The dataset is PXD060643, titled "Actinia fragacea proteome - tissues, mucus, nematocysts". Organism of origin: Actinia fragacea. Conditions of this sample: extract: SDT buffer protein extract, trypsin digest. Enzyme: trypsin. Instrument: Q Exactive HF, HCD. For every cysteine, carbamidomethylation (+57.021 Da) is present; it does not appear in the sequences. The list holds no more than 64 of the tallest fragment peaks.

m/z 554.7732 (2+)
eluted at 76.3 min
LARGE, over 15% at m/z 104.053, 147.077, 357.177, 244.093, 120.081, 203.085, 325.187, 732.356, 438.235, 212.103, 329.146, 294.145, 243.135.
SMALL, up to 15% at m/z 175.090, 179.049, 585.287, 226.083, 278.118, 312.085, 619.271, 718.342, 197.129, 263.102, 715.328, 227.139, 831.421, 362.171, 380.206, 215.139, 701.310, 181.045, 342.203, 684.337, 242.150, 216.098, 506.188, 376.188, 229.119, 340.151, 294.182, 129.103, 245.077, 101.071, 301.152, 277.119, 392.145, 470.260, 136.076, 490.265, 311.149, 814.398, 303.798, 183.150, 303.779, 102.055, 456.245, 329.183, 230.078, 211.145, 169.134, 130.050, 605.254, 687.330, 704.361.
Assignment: NELIDFVMAG
Estimated probability: 0.99
Modifications: none
Monoisotopic mass: 1107.5270 Da
Precursor error: +4.3 ppm
Cleavages seen: 7 of 9
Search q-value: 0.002
Precursor neutral mass: 1107.532 Da
Specificity: one end was not made by the enzyme
Assigned peaks:
147.077 y2
278.118 y3
244.093 b2
357.177 b3
470.260 b4
585.287 b5
732.356 b6
831.421 b7
226.083 b2-H2O
340.151 b3-NH3
715.328 b6-NH3
814.398 b7-NH3
216.098 a2
329.183 a3
704.361 a6
175.090 internal MA-CO
203.085 internal MA
215.139 internal EL-CO
229.119 internal ID
243.135 internal EL
263.102 internal DF
342.203 internal LID
362.171 internal DFV
376.188 internal IDF
102.055 E immonium
104.053 M immonium
120.081 F immonium